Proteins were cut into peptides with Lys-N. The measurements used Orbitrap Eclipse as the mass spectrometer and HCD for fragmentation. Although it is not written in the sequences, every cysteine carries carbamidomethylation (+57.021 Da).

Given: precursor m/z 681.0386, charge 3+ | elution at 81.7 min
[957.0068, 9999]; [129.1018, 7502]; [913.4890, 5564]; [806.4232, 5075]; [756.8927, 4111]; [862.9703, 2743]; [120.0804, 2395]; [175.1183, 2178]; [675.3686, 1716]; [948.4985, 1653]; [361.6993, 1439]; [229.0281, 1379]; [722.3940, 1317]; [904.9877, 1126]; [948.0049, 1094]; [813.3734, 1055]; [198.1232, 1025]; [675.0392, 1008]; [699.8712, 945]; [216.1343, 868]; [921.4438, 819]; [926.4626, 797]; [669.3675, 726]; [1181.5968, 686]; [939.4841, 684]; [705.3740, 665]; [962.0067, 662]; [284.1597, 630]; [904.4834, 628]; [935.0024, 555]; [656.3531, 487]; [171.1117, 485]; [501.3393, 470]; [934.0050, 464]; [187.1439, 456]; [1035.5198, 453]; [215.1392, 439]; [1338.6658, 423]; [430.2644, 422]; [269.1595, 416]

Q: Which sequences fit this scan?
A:
#1 KSTLVNSLFLTDLYRDR | 0.99

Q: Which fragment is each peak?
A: 120.08 -> F immonium, 175.12 -> y_1+, 187.14 -> internal-TL-CO, 198.12 -> b_2-H2O+, 215.14 -> internal-TL, 216.13 -> b_2+, 361.70 -> y_5++, 430.26 -> b_4+, 656.35 -> y_10++, 675.04 -> prec-H2O+++, 675.37 -> prec-NH3+++, 699.87 -> y_11++, 705.37 -> y_5-NH3+, 722.39 -> y_5+, 756.89 -> y_12++, 806.42 -> y_13++, 862.97 -> y_14++, 904.48 -> y_15-H2O++, 904.99 -> y_15-NH3++, 913.49 -> y_15++, 921.44 -> y_7-NH3+, 934.01 -> b_16++, 948.00 -> y_16-H2O++, 948.50 -> y_16-NH3++, 957.01 -> y_16++, 1181.60 -> y_9-NH3+

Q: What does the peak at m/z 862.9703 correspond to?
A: That's y_14++ at m/z 862.9703, in other words the last 14 residues (LVNSLFLTDLYRDR), charge 2+.